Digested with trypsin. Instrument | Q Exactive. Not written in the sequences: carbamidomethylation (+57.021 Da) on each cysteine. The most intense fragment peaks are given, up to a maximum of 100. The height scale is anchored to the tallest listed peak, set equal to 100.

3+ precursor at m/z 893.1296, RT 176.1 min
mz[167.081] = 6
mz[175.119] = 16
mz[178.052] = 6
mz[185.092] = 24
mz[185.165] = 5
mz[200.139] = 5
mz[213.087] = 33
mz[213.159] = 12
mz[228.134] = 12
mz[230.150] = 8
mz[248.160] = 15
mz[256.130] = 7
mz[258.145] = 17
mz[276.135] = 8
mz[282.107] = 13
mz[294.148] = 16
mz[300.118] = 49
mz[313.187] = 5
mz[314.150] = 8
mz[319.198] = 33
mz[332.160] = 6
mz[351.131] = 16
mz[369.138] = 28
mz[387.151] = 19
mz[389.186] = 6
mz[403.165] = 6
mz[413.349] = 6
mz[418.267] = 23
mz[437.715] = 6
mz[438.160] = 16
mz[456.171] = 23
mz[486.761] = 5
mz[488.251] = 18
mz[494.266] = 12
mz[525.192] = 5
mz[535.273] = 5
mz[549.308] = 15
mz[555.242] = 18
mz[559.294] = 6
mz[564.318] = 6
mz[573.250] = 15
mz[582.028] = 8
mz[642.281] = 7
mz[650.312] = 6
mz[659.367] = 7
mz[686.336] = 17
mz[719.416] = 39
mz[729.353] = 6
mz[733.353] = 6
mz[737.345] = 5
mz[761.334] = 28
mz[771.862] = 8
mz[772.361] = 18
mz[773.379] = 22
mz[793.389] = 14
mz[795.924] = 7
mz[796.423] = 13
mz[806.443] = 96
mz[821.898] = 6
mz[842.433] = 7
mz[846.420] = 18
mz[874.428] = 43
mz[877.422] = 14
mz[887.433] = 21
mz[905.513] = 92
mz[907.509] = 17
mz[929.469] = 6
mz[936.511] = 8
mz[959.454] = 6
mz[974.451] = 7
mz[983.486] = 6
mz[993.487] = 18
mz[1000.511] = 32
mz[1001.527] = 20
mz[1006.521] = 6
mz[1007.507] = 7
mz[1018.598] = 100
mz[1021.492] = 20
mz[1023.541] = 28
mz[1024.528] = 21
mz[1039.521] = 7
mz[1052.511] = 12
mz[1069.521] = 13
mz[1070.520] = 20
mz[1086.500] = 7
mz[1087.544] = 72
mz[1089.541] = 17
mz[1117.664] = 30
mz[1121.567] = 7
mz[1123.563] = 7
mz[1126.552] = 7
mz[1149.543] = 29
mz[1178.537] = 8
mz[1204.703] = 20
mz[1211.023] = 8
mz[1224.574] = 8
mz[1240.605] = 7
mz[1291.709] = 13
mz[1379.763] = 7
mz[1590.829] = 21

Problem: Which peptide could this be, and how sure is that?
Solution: TGPM(+15.99)KEINLSPDSSSVIVSGLMVATK
Reliability: 99%

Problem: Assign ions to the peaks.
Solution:
  167.081 internal SP-H2O
  185.092 internal SP
  185.165 internal VI-CO
  213.087 internal PD
  213.159 internal VI
  228.134 a3
  230.150 y2-H2O
  248.160 y2
  256.130 b3
  258.145 internal KE
  282.107 internal SPD-H2O
  300.118 internal SPD
  319.198 y3
  387.151 internal SPDS
  389.186 internal SGLM
  403.165 b4
  418.267 y4
  535.273 b10-H2O²⁺
  549.308 y5
  573.250 internal PDSSSV
  642.281 b6-H2O
  650.312 b12²⁺
  719.416 y7
  737.345 b14²⁺
  771.862 b15-H2O²⁺
  772.361 b15-NH3²⁺
  773.379 b7
  795.924 y16²⁺
  796.423 y16²⁺+i
  806.443 y8
  821.898 b16-NH3²⁺
  887.433 b8
  905.513 y9
  936.511 b9-CH4SO
  983.486 b9-NH3
  1000.511 b9
  1018.598 y10
  1023.541 b10-CH4SO
  1069.521 b10-H2O
  1070.520 b10-NH3
  1087.544 b10
  1117.664 y11
  1121.567 b22-H2O²⁺
  1204.703 y12
  1291.709 y13
  1590.829 y16

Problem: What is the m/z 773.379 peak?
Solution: The peak at m/z 773.379 is assigned to b7, which represents the first 7 residues (TGPMKEI), charge 1+.

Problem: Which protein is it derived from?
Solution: Fibronectin (Fn1, P11276), residues 1852 to 1877.